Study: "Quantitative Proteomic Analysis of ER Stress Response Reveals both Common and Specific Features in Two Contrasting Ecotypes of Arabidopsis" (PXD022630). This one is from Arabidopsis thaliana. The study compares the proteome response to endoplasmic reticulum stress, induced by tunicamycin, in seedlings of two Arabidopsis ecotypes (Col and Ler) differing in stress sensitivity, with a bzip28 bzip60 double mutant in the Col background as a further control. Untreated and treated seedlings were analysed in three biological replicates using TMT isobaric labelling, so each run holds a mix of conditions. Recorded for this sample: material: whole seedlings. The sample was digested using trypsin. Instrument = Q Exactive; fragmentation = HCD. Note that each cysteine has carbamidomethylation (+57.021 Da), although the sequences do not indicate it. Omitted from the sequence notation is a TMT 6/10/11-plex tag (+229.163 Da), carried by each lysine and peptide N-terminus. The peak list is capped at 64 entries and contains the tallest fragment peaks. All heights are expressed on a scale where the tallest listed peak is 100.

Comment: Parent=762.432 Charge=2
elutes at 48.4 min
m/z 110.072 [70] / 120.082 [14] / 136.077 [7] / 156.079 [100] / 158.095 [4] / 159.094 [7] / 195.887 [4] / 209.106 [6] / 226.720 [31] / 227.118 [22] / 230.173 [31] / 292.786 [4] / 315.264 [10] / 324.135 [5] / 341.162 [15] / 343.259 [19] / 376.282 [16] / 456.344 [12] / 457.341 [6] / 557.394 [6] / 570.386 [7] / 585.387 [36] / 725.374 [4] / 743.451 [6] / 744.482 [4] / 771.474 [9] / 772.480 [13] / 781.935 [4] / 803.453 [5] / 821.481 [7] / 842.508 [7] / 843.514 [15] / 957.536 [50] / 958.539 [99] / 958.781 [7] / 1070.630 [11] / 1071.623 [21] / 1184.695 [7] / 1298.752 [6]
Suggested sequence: ILEWADIINAH
Confidence: 99%
Calculated monoisotopic mass: 1522.8347 Da | Share of listed intensity explained: 60% | Cleavages seen: 10 of 10 | Specificity: one end was not made by the enzyme
Peaks accounted for:
m/z 110.072 [70] "imm(H)" / 120.082 [14] "?" / 136.077 [7] "?" / 156.079 [100] "y1" / 158.095 [4] "?" / 159.094 [7] "imm(W)" / 195.887 [4] "?" / 209.106 [6] "y2-H2O" / 226.720 [31] "?" / 227.118 [22] "y2" / 230.173 [31] "tag ion" / 292.786 [4] "?" / 315.264 [10] "a1" / 324.135 [5] "y3-NH3" / 341.162 [15] "y3" / 343.259 [19] "b1" / 376.282 [16] "?" / 456.344 [12] "b2" / 457.341 [6] "b2+i" / 557.394 [6] "a3" / 570.386 [7] "?" / 585.387 [36] "b3" / 725.374 [4] "?" / 743.451 [6] "?" / 744.482 [4] "?" / 771.474 [9] "b4" / 772.480 [13] "?" / 781.935 [4] "?" / 803.453 [5] "?" / 821.481 [7] "?" / 842.508 [7] "b5" / 843.514 [15] "?" / 957.536 [50] "b6" / 958.539 [99] "?" / 958.781 [7] "?" / 1070.630 [11] "b7" / 1071.623 [21] "?" / 1184.695 [7] "?" / 1298.752 [6] "?"